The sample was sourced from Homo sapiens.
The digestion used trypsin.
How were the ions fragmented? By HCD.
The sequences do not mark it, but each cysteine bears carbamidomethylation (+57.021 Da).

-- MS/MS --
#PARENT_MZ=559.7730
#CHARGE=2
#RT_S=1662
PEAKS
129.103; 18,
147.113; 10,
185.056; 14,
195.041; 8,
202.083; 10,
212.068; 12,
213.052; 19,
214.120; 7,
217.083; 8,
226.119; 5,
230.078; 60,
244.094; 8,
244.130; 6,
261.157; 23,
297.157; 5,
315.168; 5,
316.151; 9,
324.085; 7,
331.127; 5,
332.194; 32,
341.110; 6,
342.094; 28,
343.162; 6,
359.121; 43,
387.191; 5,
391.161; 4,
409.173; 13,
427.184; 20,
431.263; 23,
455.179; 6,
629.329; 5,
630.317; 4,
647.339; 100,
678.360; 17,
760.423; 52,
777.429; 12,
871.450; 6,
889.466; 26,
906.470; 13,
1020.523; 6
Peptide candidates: {"DNQ[Deamidated]LSEVANK": "99%"}
Modifications: deamidation on Q3
Precursor error: +5.6 ppm
Residues the ladder does not order: D1-N2, S5-E6
Peak assignments: y(1)-H2O at 129.103, y(1) at 147.113, a(2) at 202.083, b(2)-H2O at 212.068, b(2)-NH3 at 213.052, int SE at 217.083, b(2) at 230.078, int NQ[Deamidated] at 244.094, y(2)-NH3 at 244.130, y(2) at 261.157, y(3)-NH3 at 315.168, int SEV at 316.151, a(3) at 331.127, y(3) at 332.194, b(3)-H2O at 341.110, b(3)-NH3 at 342.094, b(3) at 359.121, int SEVA at 387.191, y(4) at 431.263, b(4)-NH3 at 455.179, y(6)-H2O at 629.329, y(6)-NH3 at 630.317, y(6) at 647.339, y(7) at 760.423, y(8)-H2O at 871.450, y(8) at 889.466